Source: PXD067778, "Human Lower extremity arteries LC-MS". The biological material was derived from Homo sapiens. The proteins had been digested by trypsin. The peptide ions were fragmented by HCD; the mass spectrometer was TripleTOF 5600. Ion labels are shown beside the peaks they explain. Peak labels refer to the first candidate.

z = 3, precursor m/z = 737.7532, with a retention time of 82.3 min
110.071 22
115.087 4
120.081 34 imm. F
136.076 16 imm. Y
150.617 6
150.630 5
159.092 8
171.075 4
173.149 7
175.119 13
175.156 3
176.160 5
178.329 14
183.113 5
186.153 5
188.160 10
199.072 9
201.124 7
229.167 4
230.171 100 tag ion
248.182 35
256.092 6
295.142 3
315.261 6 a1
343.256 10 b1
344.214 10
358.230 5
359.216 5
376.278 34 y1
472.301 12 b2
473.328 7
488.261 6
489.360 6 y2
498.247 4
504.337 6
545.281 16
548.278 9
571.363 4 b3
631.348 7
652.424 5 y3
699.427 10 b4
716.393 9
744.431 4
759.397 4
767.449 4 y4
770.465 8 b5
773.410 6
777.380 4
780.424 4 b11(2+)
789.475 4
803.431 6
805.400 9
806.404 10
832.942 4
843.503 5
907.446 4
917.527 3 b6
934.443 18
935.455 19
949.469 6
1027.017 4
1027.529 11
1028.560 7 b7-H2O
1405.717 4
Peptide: [TMT6plex]-LEVQAFERIEDYIK[TMT6plex]
Match confidence: 99%
Competing matches: none
Mods: a TMT 6/10/11-plex tag on the N-terminus and a TMT 6/10/11-plex tag on K14
Formula: C96[13C]8H165N21[15N]2O29
Matched intensity: 41%
Cleavages seen: 10 of 13
From protein: Calsequestrin-2 (CASQ2, O14958)
Protein positions: 153-166
Taxon: Homo sapiens
Neutral mass: 2210.238 Da
Stretches of unproven order: E7-E10